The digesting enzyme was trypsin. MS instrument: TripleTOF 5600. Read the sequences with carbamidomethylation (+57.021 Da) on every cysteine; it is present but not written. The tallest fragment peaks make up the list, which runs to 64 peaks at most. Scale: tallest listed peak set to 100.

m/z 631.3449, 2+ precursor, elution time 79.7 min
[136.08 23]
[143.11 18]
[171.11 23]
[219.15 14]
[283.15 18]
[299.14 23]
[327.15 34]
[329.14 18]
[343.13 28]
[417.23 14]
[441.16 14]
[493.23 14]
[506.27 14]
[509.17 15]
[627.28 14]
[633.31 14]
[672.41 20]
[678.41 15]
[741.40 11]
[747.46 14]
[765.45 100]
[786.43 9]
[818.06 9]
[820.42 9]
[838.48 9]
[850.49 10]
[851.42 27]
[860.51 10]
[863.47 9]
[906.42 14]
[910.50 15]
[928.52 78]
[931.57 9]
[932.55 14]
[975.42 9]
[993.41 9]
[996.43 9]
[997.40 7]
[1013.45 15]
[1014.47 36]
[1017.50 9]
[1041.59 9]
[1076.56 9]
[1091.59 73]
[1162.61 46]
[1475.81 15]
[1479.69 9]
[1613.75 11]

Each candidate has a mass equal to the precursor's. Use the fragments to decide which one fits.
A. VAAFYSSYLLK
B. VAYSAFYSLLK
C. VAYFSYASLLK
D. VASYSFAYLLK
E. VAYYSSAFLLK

Candidate E. b and y ion matches: 2 for A, 3 for B, 3 for C, 2 for D and 5 for E.

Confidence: secure
Interpreted peaks:
y6 678.41
y7 765.45
y8 928.52
y9 1091.59
y10 1162.61
y8-18 910.50
imm. Y 136.08